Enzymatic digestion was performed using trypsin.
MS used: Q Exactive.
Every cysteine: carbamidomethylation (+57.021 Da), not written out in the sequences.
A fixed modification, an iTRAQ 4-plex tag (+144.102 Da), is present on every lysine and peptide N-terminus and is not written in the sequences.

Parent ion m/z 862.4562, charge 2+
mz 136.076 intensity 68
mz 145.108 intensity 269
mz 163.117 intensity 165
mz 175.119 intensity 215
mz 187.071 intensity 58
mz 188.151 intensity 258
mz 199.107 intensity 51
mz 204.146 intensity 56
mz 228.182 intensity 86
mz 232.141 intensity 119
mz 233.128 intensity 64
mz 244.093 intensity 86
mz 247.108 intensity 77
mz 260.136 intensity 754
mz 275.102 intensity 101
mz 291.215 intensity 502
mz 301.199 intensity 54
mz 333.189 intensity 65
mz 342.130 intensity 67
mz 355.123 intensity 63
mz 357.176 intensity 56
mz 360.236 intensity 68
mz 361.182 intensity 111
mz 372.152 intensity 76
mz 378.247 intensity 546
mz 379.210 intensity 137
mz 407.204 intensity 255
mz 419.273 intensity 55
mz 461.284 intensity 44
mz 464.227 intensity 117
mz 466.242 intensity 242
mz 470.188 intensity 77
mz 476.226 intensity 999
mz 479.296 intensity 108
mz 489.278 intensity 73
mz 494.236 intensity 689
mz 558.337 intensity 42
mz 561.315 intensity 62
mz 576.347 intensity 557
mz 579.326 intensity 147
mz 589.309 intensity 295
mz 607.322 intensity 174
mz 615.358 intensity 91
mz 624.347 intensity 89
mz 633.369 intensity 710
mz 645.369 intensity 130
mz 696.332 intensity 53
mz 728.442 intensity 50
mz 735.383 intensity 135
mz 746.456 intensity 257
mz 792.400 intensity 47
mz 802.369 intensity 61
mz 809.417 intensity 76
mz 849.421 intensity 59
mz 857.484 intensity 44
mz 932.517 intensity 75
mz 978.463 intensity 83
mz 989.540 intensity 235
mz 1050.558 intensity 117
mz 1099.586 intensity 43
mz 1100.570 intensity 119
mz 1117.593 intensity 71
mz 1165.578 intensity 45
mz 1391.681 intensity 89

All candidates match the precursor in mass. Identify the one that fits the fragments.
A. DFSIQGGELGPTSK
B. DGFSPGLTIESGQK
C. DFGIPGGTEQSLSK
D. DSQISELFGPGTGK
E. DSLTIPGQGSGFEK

A: DFSIQGGELGPTSK.

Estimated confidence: firm, 99%
Peak identities:
* 145.11 = cleaved tag
* 187.07 = internal GE
* 199.11 = internal PT
* 232.14 = a1
* 244.09 = internal GGE
* 260.14 = b1
* 291.22 = y1
* 357.18 = internal GGEL
* 360.24 = y2-18
* 372.15 = internal QGGE
* 378.25 = y2
* 379.21 = a2
* 407.20 = b2
* 461.28 = y3-18
* 466.24 = a3
* 476.23 = b3-18
* 479.30 = y3
* 494.24 = b3
* 558.34 = y4-18
* 576.35 = y4
* 579.33 = a4
* 589.31 = b4-18
* 607.32 = b4
* 615.36 = y5-18
* 633.37 = y5
* 728.44 = y6-18
* 735.38 = b5
* 746.46 = y6
* 792.40 = b6
* 849.42 = b7
* 857.48 = y7-18
* 932.52 = y8
* 978.46 = b8
* 989.54 = y9
* 1099.59 = y10-18
* 1100.57 = y10-17
* 1117.59 = y10